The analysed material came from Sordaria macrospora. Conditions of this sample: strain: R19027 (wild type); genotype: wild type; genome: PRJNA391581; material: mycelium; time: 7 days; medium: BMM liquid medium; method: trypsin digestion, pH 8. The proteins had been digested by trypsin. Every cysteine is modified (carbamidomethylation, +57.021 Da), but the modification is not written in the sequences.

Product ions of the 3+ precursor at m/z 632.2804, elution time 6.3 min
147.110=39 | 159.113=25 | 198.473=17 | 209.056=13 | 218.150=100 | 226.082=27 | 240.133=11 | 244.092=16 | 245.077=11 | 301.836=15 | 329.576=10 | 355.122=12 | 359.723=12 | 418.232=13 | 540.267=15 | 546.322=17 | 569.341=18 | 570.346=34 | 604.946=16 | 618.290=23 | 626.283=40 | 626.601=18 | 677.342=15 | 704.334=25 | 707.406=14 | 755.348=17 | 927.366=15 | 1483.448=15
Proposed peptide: ENEDEAKEAAM[+15.9949]DKAEAK, 0.90
Modifications: oxidation on M11 | Formula: C75H123N21O34S | Theoretical neutral mass: 1893.8262 Da | Explained intensity: 55% | Cleavages seen: 6 of 16 | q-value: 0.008 | Protein: thioredoxin-dependent peroxiredoxin (SMACR_05546, A0A8S8ZXN1) | Residues: 309-325 | Neutral mass: 1893.819 Da | Order not fixed by the main ion series: E1-N2, E3-D4, E5-D12, A14-E15
What each peak is: y2+ (218.15) | parent-H2O+++ (626.28) | y1+ (147.11) | b2-H2O+ (226.08) | y13++ (704.33) | parent-NH3+++ (626.60) | y5+ (546.32) | b2+ (244.09) | b8-H2O+ (927.37) | y4+ (418.23) | b3-H2O+ (355.12) | int. ED (245.08)